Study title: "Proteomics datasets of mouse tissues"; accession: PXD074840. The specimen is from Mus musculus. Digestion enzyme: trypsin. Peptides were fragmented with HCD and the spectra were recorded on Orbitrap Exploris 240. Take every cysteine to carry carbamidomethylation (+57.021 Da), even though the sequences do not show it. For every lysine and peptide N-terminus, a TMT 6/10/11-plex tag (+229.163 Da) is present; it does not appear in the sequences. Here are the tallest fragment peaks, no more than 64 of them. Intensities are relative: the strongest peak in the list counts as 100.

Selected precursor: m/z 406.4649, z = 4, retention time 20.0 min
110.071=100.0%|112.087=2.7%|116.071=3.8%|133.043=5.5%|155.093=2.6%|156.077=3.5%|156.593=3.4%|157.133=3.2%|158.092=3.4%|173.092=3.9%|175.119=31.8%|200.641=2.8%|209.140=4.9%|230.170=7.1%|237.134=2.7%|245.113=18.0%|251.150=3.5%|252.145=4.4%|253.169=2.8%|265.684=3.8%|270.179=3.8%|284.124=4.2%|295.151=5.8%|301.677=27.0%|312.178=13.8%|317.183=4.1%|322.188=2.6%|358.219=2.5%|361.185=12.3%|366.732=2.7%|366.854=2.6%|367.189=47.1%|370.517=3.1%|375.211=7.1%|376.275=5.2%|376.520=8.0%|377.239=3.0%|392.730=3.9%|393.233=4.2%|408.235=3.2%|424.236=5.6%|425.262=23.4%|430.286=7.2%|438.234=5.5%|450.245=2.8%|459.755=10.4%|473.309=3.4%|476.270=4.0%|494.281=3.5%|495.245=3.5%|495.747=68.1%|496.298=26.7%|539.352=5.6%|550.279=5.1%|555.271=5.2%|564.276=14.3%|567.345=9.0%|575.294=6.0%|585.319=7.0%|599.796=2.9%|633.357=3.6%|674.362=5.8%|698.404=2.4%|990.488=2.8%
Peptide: RTDLCDHALHR
How sure: 0.99
Next best: none found
Modifications: only the fixed ones; Formula: C64[13C]4H112N23[15N]O20S; Calculated monoisotopic mass: 1621.8310 Da; Precursor mass error: -0.3 ppm; Matched intensity: 63%; Cleavages seen: 8 of 10; Protein: Protein canopy homolog 2 (Cnpy2, Q9QXT0); Protein's organism: Mus musculus; Precursor neutral mass: 1621.830 Da; Order taken from the database: R1-D3
Peak assignments: 110.071 = imm. H, 495.747 = b6²⁺, 175.119 = y1, 301.677 = b3²⁺, 496.298 = y4, 425.262 = y3, 564.276 = b7²⁺, 312.178 = y2, 376.520 = b7³⁺, 230.170 = cleaved tag, 585.319 = b3-NH3, 295.151 = y2-NH3, 133.043 = imm. C(cam), 438.234 = b5²⁺, 555.271 = b7-H2O²⁺, 317.183 = y5²⁺, 633.357 = y5, 251.150 = internal LH, 156.593 = y2²⁺, 158.092 = y1-NH3, 408.235 = y3-NH3, 599.796 = b8²⁺, 990.488 = b6, 112.087 = imm. R-NH3, 322.188 = internal HAL, 358.219 = b4²⁺, 698.404 = b4-NH3